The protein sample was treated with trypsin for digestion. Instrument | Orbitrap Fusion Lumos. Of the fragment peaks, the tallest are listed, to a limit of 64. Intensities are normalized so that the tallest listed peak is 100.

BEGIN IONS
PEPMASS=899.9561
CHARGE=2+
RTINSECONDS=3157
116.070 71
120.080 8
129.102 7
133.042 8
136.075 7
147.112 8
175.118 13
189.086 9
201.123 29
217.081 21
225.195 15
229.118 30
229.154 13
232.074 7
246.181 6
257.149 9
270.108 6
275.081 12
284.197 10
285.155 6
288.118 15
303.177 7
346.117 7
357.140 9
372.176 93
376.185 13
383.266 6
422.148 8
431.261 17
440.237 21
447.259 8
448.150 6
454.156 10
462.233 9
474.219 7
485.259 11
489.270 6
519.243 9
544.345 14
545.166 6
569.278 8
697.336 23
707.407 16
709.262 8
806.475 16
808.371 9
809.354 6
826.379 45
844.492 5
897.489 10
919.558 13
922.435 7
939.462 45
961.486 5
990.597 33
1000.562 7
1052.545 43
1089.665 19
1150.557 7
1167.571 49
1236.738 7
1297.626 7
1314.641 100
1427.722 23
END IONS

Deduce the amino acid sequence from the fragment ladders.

The precursor's neutral mass is 1797.898 Da, given m/z 899.9561 and charge 2+.

y ladder from the C-terminus, baseline water + proton = 19.018:
y1 175.118: +156.100 = R
y2 303.177: +128.059 = Q
y3 440.237: +137.060 = H
y4 569.278: +129.041 = E
y5 697.336: +128.058 = Q
y6 826.379: +129.043 = E
y7 939.462: +113.083 = L/I
y8 1052.545: +113.083 = L/I
y9 1167.571: +115.026 = D
y10 1314.641: +147.070 = F
y11 1427.722: +113.081 = L/I
The whole peptide (MH+) lies 371.18 above the last y ion, matching an open gap

b ladder (N-terminus first), start = proton (1.007):
b2 229.118: +228.111 = possibly D + L/I, or E + V, or M + P
b3 372.176: +143.058 = E(+14.02)
b4 485.259: +113.083 = L/I

From these steps alone: [228.111]E[Methyl]LFDLLEQEHQR. Leu and Ile weigh the same, so both are written L.

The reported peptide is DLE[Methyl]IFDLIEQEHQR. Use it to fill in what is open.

- DL: calculated 228.111, observed 228.111
Its calculated mass is 1797.890 Da, and the precursor gives 1797.898.

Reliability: strong
What each peak is: y10 = 1314.641; b3 = 372.176; y9 = 1167.571; y6 = 826.379; y7 = 939.462; y8 = 1052.545; b2 = 229.118; a2 = 201.123; y11 = 1427.722; y5 = 697.336; y3 = 440.237; int. LE[Methyl]-CO = 229.154; int. IFD = 376.185; y1 = 175.118; b4 = 485.259; int. LE[Methyl] = 257.149; int. E[Methyl]IFD = 519.243; y6-H2O = 808.371; immonium F = 120.080; y4 = 569.278; y9-NH3 = 1150.557; y2 = 303.177; y7-NH3 = 922.435; y6-NH3 = 809.354; int. IFDL = 489.270